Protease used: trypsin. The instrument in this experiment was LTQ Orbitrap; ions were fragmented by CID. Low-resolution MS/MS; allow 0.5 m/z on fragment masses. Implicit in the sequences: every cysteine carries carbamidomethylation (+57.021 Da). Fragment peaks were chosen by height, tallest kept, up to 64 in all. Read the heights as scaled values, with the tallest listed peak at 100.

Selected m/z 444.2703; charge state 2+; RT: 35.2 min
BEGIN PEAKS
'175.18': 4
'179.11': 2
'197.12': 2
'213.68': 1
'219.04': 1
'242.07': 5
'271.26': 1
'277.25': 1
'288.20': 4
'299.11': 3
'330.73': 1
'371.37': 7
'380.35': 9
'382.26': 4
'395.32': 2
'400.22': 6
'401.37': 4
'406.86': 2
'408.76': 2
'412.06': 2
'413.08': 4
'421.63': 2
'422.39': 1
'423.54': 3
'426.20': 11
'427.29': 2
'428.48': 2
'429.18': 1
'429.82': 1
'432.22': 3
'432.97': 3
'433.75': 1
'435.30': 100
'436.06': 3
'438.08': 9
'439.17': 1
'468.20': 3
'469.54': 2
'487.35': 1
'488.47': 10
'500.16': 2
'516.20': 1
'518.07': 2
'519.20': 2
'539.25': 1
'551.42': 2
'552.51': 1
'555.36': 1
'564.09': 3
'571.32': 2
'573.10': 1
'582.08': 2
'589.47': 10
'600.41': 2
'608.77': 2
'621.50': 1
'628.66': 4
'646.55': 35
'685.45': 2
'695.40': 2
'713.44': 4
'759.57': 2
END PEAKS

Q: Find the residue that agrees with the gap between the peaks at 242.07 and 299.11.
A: That is a gap of 57.04, so it matches glycine (G) (residue mass 57.02).

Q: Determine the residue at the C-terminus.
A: It is arginine (R).

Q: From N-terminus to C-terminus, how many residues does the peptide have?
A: It has 9 residues.

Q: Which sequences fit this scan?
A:
1) AGIGTSLIR (confidence 99%)

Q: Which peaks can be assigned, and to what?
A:
* 175.18 = y1
* 242.07 = b3
* 288.20 = y2
* 299.11 = b4
* 380.35 = y7++
* 382.26 = b5-H2O
* 400.22 = b5
* 408.76 = y8++
* 435.30 = p-H2O++
* 488.47 = y4
* 589.47 = y5
* 600.41 = b7
* 646.55 = y6
* 685.45 = a8
* 713.44 = b8

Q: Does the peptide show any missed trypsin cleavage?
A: No, none.

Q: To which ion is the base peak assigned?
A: m/z 435.30 is identified as p-H2O++, representing the whole peptide after loss of water.

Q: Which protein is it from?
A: 2-dehydro-3-deoxygluconokinase (kdgK, Q1MDE1), residues 70 to 78.

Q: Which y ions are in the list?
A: y1, y2, y4, y5, y6, y7 and y8.